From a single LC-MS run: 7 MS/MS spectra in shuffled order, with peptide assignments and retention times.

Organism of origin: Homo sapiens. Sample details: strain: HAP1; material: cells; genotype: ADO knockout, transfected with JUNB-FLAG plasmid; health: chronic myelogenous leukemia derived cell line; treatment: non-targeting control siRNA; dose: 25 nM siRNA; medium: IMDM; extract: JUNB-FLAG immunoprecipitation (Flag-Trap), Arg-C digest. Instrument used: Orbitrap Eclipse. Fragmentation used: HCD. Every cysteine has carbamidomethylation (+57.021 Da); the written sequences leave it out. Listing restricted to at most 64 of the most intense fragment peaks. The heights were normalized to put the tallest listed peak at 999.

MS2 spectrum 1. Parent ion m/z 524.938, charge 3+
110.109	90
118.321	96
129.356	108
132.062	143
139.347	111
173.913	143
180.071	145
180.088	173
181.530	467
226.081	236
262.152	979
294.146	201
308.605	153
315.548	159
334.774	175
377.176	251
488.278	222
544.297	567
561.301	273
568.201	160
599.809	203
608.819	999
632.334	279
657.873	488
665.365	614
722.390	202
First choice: ENLEARVEAALDSR (very strong)
Fragment matches: 180.088 [y3-H2O++]; 226.081 [b2-H2O]; 262.152 [y2]; 377.176 [y3]; 544.297 [y10++]; 561.301 [y5]; 599.809 [y11-H2O++]; 608.819 [y11++]; 632.334 [y6]; 665.365 [y12++]; 722.390 [y13++]
Elution time: 53.9 minutes

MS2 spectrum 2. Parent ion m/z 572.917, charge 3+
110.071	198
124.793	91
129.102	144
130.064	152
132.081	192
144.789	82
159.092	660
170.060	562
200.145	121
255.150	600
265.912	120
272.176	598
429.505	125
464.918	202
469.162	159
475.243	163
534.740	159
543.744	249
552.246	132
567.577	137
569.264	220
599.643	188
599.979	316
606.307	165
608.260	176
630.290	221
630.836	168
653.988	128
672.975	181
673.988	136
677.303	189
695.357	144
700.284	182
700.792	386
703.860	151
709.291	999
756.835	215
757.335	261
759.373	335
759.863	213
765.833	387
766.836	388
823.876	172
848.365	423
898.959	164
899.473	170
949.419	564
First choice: WLSDEHTGNSDNWR (very strong)
Fragment matches: 110.071 [H immonium]; 159.092 [W immonium]; 272.176 [a2]; 475.243 [y3]; 534.740 [y9-H2O++]; 543.744 [y9++]; 608.260 [y10++]; 677.303 [y5]; 700.284 [y12-H2O++]; 709.291 [y12++]; 756.835 [y13-H2O++]; 757.335 [y13-H2O++ isotope]; 765.833 [y13++]; 848.365 [y7]; 949.419 [y8]
Elution time: 33.4 minutes

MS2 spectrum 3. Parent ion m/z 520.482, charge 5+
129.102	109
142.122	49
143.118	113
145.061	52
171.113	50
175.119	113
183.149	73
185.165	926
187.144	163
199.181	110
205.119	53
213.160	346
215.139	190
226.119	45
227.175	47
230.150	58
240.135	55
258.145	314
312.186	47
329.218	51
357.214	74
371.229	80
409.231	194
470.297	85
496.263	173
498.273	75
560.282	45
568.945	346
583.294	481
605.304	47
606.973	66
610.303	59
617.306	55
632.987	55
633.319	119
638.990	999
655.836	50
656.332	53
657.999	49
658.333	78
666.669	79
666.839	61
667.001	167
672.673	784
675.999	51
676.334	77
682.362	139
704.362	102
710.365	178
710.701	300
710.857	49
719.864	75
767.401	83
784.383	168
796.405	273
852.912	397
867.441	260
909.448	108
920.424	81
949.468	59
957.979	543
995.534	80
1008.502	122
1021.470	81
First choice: IVSGIITPIHEQWEKANVSSPHR (very strong)
Fragment matches: 143.118 [GI-CO internal]; 145.061 [SG internal]; 171.113 [GI internal]; 175.119 [y1]; 185.165 [a2]; 187.144 [IT-CO internal]; 199.181 [II-CO internal]; 205.119 [y3++]; 213.160 [b2]; 215.139 [IT internal]; 227.175 [II internal]; 230.150 [EK-CO internal]; 240.135 [EK-H2O internal]; 258.145 [EK internal]; 329.218 [a4]; 357.214 [b4]; 371.229 [SGII internal]; 409.231 [y3]; 470.297 [b5]; 496.263 [y4]; 498.273 [y9++]; 568.945 [y14+++]; 583.294 [y5]; 605.304 [PIHEQ internal]; 638.990 [y16+++]; 655.836 [y11++]; 656.332 [y11++ isotope]; 672.673 [y17+++]; 682.362 [y6]; 710.365 [y18+++]; 710.701 [y18+++ isotope]; 710.857 [y12-H2O++]; 719.864 [y12++]; 784.383 [y13++]; 796.405 [y7]; 852.912 [y14++]; 867.441 [y8]; 909.448 [y15++]; 949.468 [y16-NH3++]; 957.979 [y16++]; 995.534 [y9]; 1008.502 [y17++]
Elution time: 41.9 minutes

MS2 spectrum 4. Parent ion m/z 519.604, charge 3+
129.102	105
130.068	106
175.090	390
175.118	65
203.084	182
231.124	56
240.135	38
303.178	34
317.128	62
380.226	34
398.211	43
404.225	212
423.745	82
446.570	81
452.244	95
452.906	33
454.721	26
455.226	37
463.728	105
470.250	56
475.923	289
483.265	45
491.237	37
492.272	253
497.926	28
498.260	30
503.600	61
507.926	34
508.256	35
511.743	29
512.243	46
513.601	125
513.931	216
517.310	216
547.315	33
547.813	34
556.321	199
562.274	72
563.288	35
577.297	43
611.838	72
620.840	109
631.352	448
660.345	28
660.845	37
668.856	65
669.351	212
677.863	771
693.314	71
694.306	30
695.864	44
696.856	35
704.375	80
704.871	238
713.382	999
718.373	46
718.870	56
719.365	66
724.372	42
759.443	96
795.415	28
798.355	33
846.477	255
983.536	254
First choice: MANEKHSKNITQR (very strong)
Fragment matches: 175.090 [a2]; 175.118 [y1]; 203.084 [b2]; 303.178 [y2]; 317.128 [b3]; 380.226 [y6++]; 404.225 [y3]; 423.745 [y7++]; 452.244 [y11+++]; 454.721 [b8-H2O++]; 463.728 [b8++]; 475.923 [y12+++]; 483.265 [y8-H2O++]; 492.272 [y8++]; 511.743 [b9-H2O++]; 512.243 [b9-NH3++]; 513.601 [precursor-H2O+++]; 513.931 [precursor-NH3+++]; 517.310 [y4]; 547.315 [y9-H2O++]; 547.813 [y9-NH3++]; 556.321 [y9++]; 577.297 [b10++]; 611.838 [y10-H2O++]; 620.840 [y10++]; 631.352 [y5]; 668.856 [y11-H2O++]; 669.351 [y11-NH3++]; 677.863 [y11++]; 693.314 [b6-H2O]; 704.375 [y12-H2O++]; 704.871 [y12-NH3++]; 713.382 [y12++]; 759.443 [y6]; 798.355 [b7]; 846.477 [y7]; 983.536 [y8]
Elution time: 15.9 minutes

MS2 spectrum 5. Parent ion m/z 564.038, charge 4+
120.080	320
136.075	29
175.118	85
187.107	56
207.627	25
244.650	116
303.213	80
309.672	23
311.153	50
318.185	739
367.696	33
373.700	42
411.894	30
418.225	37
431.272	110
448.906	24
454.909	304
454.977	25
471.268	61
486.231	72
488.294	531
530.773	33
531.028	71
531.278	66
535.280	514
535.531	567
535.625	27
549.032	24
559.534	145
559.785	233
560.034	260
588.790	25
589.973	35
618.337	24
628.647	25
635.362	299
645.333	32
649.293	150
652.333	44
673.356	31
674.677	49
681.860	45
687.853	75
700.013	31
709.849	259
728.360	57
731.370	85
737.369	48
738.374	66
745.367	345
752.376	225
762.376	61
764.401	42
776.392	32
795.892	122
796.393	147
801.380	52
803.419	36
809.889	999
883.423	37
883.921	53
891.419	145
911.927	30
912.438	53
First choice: DVRDYLEERLEAEFGQKR (very strong)
Fragment matches: 120.080 [F immonium]; 136.075 [Y immonium]; 175.118 [y1]; 187.107 [a2]; 207.627 [y3-NH3++]; 244.650 [y4++]; 303.213 [y2]; 309.672 [y5-NH3++]; 318.185 [y5++]; 373.700 [y6-H2O++]; 411.894 [y10+++]; 418.225 [y7++]; 431.272 [y3]; 454.909 [y11+++]; 471.268 [y4-NH3]; 486.231 [b4]; 488.294 [y4]; 530.773 [y9-NH3++]; 535.280 [y17++++]; 535.531 [y17++++ isotope]; 559.534 [precursor-H2O++++]; 559.785 [precursor-NH3++++]; 560.034 [precursor-NH3++++ isotope]; 588.790 [b9++]; 589.973 [y14+++]; 618.337 [y5-NH3]; 635.362 [y5]; 645.333 [b10++]; 649.293 [b5]; 681.860 [y11++]; 709.849 [b11++]; 737.369 [y12-H2O++]; 745.367 [b12++]; 762.376 [b6]; 764.401 [y6]; 801.380 [b13-NH3++]; 809.889 [b13++]; 883.423 [b14++]; 883.921 [b14++ isotope]; 891.419 [b7]; 911.927 [b15++]
Elution time: 60.7 minutes

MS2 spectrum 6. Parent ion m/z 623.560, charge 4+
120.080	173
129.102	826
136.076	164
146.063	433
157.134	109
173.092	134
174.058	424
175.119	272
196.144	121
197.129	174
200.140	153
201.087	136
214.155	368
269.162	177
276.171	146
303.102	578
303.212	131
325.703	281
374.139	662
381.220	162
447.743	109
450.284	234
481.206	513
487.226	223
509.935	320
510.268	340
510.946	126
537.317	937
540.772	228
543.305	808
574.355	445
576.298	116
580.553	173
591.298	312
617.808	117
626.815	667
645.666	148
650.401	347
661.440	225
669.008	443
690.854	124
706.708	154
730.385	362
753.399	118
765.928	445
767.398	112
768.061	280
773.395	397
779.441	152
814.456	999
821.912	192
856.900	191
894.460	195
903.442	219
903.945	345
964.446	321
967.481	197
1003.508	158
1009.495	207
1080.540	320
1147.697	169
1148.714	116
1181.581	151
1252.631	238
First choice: [+42.0106]-MEAIAKYDFKATADDELSFKR (very strong)
Fragment matches: 120.080 [F immonium]; 136.076 [Y immonium]; 146.063 [a1]; 173.092 [AT internal]; 174.058 [b1]; 175.119 [y1]; 200.140 [AK internal]; 201.087 [EA internal]; 269.162 [y4++]; 276.171 [FK internal]; 303.102 [b2]; 303.212 [y2]; 325.703 [y5++]; 374.139 [b3]; 381.220 [y6-H2O++]; 447.743 [y7++]; 450.284 [y3]; 487.226 [b4]; 509.935 [y13+++]; 510.268 [y13+++ isotope]; 537.317 [y4]; 540.772 [y9++]; 591.298 [y10++]; 617.808 [y11-H2O++]; 626.815 [y11++]; 650.401 [y5]; 669.008 [y17+++]; 690.854 [y12++]; 706.708 [y18+++]; 730.385 [y19+++]; 773.395 [y20+++]; 779.441 [y6]; 821.912 [y14++]; 856.900 [b15++]; 894.460 [y7]; 903.442 [y15++]; 903.945 [y15++ isotope]; 964.446 [b8]; 967.481 [y16++]; 1009.495 [y8]; 1080.540 [y9]; 1181.581 [y10]; 1252.631 [y11]
Elution time: 59.8 minutes

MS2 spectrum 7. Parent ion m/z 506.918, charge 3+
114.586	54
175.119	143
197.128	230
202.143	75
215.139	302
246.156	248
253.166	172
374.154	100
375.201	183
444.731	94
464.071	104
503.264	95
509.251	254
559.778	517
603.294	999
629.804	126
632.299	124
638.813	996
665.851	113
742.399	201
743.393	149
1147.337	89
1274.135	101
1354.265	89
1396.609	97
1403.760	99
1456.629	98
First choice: ELASTERELDEAR (very strong)
Fragment matches: 175.119 [y1]; 215.139 [a2]; 246.156 [y2]; 375.201 [y3]; 444.731 [y7++]; 509.251 [y8++]; 559.778 [y9++]; 603.294 [y10++]; 629.804 [y11-H2O++]; 638.813 [y11++]
Elution time: 27.0 minutes